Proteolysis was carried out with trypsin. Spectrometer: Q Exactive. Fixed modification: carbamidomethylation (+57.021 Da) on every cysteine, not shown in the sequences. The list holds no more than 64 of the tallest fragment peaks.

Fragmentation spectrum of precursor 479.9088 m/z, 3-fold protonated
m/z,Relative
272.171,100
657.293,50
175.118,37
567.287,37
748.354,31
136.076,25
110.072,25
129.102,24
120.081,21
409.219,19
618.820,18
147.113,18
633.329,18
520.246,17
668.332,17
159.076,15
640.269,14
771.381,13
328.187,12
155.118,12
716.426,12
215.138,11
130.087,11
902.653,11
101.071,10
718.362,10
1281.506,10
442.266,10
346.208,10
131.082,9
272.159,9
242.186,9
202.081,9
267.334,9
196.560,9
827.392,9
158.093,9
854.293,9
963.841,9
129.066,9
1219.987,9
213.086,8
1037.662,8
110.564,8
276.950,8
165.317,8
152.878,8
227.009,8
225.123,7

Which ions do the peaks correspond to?
175.12: y1 +R
409.22: y3 +SF
567.29: y5 +SA
668.33: y6 +T
618.82: y11++
202.08: b2 +SN
657.29: b6
158.09: y1-NH3
640.27: b6-NH3
120.08: imm(F)

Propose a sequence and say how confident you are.
#1 SNSRPDLTSASFR	99%